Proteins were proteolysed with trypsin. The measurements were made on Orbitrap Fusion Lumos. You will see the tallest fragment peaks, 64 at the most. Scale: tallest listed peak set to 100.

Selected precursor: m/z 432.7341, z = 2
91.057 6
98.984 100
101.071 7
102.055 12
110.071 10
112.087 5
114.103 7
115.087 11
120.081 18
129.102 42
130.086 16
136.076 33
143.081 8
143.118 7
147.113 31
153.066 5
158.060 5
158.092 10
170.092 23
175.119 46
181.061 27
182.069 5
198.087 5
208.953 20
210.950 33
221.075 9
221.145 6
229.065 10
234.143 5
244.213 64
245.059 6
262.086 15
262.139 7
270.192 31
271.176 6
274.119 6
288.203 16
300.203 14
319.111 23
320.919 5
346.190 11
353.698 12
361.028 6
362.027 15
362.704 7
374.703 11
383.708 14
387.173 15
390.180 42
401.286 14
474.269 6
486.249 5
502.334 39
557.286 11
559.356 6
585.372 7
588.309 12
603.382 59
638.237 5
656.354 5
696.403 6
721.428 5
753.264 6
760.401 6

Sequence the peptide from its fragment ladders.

For precursor m/z 432.7341 and charge 2+: neutral mass 863.454 Da.

y series, read from the C-terminus, starting from water plus a proton (19.018):
y1 175.119: +156.101 = R
y2 288.203: +113.084 = L/I
y3 401.286: +113.083 = L/I
y4 502.334: +101.048 = T
y5 603.382: +101.048 = T
Interval from the last y ion to the full peptide (MH+): 261.08 = possibly C(+57.02) + T, or M(+15.99) + N

Together the steps give <gap 261.08>TTLLR, with each open stretch written as its mass. Each L may be isoleucine.

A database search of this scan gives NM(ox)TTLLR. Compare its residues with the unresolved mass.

Gap 261.08 -> NM(ox) (261.078)
Peptide mass: 863.453 Da (calculated).

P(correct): 99%
Peaks accounted for:
ion	m/z
y5	603.38
y1	175.12
y4	502.33
y2-18	270.19
y2	288.20
b2	262.09
y3	401.29
y1-17	158.09
y5-18	585.37
y2-17	271.18
b2-17	245.06
imm R-17	112.09
b2-64	198.09